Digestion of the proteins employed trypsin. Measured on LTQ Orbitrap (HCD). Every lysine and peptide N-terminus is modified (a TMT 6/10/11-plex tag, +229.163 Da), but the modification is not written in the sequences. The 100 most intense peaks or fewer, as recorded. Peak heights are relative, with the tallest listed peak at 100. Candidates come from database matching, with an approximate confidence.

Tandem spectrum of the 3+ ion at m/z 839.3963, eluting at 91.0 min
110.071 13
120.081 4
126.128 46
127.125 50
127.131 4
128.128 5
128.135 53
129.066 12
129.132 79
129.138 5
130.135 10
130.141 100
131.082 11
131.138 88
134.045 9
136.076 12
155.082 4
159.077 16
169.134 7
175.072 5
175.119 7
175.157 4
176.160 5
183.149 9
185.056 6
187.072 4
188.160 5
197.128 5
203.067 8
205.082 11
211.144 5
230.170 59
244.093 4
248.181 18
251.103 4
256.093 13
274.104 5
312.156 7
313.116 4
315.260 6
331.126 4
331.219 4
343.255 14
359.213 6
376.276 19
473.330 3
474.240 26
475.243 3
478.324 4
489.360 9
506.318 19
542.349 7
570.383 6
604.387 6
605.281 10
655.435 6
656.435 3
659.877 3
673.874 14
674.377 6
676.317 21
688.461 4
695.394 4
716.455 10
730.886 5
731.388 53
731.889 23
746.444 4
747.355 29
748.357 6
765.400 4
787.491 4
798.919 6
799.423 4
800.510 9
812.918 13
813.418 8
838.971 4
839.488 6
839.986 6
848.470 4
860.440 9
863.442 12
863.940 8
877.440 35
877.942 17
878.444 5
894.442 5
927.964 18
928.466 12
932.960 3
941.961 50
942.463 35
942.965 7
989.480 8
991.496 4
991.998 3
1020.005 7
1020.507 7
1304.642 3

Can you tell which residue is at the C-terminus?
D, aspartate.

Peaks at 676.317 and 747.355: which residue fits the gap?
The spacing comes out at 71.038. That corresponds to alanine (A), residue mass 71.037.

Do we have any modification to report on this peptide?
Nope.

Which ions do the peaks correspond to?
134.045	y1
205.082	y2
359.213	b1
474.240	b2
605.281	b3
676.317	b4
747.355	b5
860.440	b6
989.480	b7
673.874	b8++
731.388	b9++
812.918	b10++
877.440	b11++
941.961	b12++
991.496	b13++
1020.005	b14++
187.072	y2-H2O
274.104	y3-H2O
932.960	b12-H2O++
331.219	a1
129.066	internal GA
131.082	internal SA-CO
159.077	internal SA
175.072	internal DS-CO
185.056	internal DS-H2O
203.067	internal DS
244.093	internal GAD
331.126	internal GADS
765.400	internal EKDY
136.076	immonium Y
230.170	tag ion
126.128	reporter ion
127.125	reporter ion
127.131	reporter ion
128.128	reporter ion
128.135	reporter ion
129.132	reporter ion
129.138	reporter ion
130.135	reporter ion
130.141	reporter ion
131.138	reporter ion
475.243	b2 13C
674.377	b8++ 13C
731.889	b9++ 13C
748.357	b5 13C
813.418	b10++ 13C
877.942	b11++ 13C
878.444	b11++ 13C2
942.463	b12++ 13C
942.965	b12++ 13C2
991.998	b13++ 13C
1020.507	b14++ 13C

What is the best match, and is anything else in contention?
1. EDMAALEKDYEEVGADSAD	0.99